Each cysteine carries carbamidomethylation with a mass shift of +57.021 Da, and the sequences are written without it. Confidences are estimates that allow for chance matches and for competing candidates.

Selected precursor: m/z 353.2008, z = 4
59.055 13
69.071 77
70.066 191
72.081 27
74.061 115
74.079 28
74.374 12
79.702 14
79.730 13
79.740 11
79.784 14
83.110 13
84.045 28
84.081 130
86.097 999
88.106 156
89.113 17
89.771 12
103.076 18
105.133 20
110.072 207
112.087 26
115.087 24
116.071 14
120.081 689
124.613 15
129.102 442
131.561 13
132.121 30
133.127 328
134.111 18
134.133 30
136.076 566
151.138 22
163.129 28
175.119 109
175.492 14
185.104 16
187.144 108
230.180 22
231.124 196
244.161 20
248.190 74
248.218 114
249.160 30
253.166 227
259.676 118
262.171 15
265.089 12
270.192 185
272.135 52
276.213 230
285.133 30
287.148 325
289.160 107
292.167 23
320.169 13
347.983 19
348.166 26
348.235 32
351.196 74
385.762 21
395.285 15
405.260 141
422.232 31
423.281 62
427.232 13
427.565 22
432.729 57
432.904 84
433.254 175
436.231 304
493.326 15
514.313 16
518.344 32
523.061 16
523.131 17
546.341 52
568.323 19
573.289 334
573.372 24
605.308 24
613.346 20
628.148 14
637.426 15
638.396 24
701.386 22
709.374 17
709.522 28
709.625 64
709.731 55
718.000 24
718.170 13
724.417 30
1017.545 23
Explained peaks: 175.119 y1 +R, 289.160 y2 +N, 436.231 y3 +F, 573.289 y4 +H, 287.148 y4(2+), 701.386 y5 +K, 351.196 y5(2+), 432.729 y6(2+) +Y, 432.904 y9(3+) +RYL, 270.192 b2 +IR, 433.254 b3 +Y, 546.341 b4 +L, 272.135 y2-17, 253.166 b2-17, 405.260 a3, 518.344 a4, 285.133 internal HF, 292.167 internal YK, 320.169 internal RY, 84.081 K-17 immonium, 86.097 L/I immonium, 110.072 H immonium, 112.087 R-17 immonium, 120.081 F immonium, 136.076 Y immonium
Ranking:
1. IRYLYKHFNR: confident, 99%
Molecular formula: C67H100N20O14
Monoisotopic mass: 1408.7728 Da
Precursor mass error: +0.9 ppm
Share of listed intensity explained: 59%
Bond coverage: 9 of 9
Protein's organism: Homo sapiens

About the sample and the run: The origin of the sample is Homo sapiens. Recorded for this sample: strain: U2OS; material: cells; method: SILAC labelling, Q Exactive. Protease for the digest: trypsin. Fragmentation method: HCD.